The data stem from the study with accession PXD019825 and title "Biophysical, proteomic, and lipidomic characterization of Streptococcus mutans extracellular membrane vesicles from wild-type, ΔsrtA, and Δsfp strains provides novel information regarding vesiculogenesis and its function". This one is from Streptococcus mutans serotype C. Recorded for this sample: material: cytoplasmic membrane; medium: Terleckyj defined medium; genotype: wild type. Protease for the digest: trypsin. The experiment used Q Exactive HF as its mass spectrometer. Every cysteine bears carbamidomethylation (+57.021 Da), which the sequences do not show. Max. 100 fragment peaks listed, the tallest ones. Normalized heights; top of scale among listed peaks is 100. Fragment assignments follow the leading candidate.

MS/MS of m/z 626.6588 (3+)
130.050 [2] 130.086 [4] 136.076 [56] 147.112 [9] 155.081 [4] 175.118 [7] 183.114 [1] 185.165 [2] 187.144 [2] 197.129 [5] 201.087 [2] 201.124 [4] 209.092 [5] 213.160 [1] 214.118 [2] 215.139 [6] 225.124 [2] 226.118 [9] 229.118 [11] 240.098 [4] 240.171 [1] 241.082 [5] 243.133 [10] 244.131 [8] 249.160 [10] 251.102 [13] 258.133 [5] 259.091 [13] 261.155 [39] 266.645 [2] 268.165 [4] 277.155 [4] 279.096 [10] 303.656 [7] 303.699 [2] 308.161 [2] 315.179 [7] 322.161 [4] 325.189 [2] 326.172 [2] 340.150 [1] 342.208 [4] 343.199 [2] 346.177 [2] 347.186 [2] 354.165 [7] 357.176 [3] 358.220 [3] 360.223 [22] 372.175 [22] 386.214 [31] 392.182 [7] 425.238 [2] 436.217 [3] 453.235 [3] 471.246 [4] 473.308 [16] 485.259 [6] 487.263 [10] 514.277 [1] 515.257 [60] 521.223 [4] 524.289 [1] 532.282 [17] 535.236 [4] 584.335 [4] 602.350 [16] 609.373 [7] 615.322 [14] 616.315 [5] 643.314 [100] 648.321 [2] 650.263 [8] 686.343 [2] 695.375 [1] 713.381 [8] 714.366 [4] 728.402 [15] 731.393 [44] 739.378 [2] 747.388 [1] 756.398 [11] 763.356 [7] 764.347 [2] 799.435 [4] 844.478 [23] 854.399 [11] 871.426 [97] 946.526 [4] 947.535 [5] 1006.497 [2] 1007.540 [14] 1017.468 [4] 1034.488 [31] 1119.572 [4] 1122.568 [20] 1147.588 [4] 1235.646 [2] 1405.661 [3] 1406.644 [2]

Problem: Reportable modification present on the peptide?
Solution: No modification to report.

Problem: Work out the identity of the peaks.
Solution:
y1 +K 147.11
y2 +N 261.16
y3 +V 360.22
y4 +L 473.31
y5 +E 602.35
y6 +E 731.39
y7 +I 844.48
y8 +Y 1007.54
y9 +D 1122.57
y10 +I 1235.65
b3 +RSA 315.18
b4 +A 386.21
b5 +E 515.26
b5++ 258.13
b6 +Q 643.31
b6++ 322.16
b7 +I 756.40
b8 +D 871.43
b8++ 436.22
b9 +Y 1034.49
b12 +IEE 1405.66
y1-NH3 130.09
y2-NH3 244.13
y3-NH3 343.20
y5-H2O 584.34
y6-H2O 713.38
y6-NH3 714.37
b7-NH3 739.38
b8-NH3 854.40
b9-NH3 1017.47
a4 358.22
a5 487.26
a6 615.32
a7 728.40
a9 1006.50
LV-CO internal 185.17
AE internal 201.09
ID-CO internal 201.12
LV internal 213.16
VN internal 214.12
IE-CO internal 215.14
IE-H2O internal 225.12
ID internal 229.12
EE-H2O internal 241.08
IE internal 243.13
YI-CO internal 249.16
DY-CO internal 251.10
EE internal 259.09
YI internal 277.16
DY internal 279.10
IEE-H2O internal 354.17
QID internal 357.18
IEE internal 372.18
IDY internal 392.18
EELV internal 471.25
IEEL internal 485.26
DYIE internal 521.22
YIEE internal 535.24
immonium Y 136.08

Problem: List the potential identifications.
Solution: RSAAEQIDYIEELVNK (confidence 99%)